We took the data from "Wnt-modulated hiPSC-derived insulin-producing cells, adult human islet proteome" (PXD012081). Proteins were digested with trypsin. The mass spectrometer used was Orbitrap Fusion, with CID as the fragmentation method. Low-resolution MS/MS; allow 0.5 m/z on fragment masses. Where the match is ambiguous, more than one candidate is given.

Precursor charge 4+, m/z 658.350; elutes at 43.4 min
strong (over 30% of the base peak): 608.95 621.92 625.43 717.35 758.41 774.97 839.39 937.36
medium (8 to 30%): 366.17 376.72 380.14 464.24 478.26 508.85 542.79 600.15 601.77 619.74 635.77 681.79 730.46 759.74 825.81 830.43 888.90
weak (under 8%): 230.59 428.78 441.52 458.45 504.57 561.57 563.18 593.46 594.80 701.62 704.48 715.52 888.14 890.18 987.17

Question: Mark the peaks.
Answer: 937.36 -> y12++, 758.41 -> b4, 839.39 -> y10++, 717.35 -> y8++, 625.43 -> y12+++, 600.15 -> b8++, 681.79 -> y7++, 601.77 -> y6++, 380.14 -> b4++, 888.90 -> y11++, 635.77 -> b9++, 730.46 -> a4, 830.43 -> y10-NH3++ or y10-H2O++, 458.45 -> b2, 593.46 -> a3, 715.52 -> b10++, 561.57 -> y3, 987.17 -> b12++, 504.57 -> y2

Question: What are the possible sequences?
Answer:
- [TMT6plex]-NNYHPVEDAC[Carbamidomethyl]WK[TMT6plex]PGQK[TMT6plex] - 99%

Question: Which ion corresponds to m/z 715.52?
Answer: It is b10++ at m/z 715.52: the first 10 residues (NNYHPVEDAC), charge 2+.